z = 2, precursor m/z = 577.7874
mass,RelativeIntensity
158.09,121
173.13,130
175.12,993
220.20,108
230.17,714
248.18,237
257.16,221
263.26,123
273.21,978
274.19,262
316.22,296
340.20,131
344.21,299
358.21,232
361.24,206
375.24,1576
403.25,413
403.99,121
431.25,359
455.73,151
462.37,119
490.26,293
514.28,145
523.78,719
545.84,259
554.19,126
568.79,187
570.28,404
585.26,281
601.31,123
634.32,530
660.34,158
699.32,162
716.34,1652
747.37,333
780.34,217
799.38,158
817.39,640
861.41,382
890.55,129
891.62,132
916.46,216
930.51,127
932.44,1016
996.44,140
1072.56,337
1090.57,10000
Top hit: (tmt)-NSM(ox)SDTVR
Certainty: near certain
PTMs: a TMT 6/10/11-plex tag on the N-terminus and oxidation on M3
Calculated monoisotopic mass: 1153.5600 Da
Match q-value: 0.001
Taxon: Canis lupus
Neutral mass: 1153.560 Da
Order taken from the database: M3-S4
Peak assignments:
158.09 y1-NH3
175.12 y1
230.17 whole tag
257.16 y2-NH3
274.19 y2
316.22 a1
344.21 b1
358.21 y3-NH3
375.24 y3
403.25 a2
431.25 b2
490.26 y4
514.28 b3-CH4SO
568.79 prec-H2O++
601.31 b4-CH4SO
716.34 b5-CH4SO
747.37 y7-CH4SO
780.34 b5
817.39 b6-CH4SO
916.46 b7-CH4SO

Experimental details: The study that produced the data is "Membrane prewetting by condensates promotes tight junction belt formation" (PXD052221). Taxonomy: Canis lupus familiaris. Experimental condition: strain: MDCK-II. Enzyme used for proteolysis: trypsin. MS/MS acquired on Orbitrap Fusion Lumos.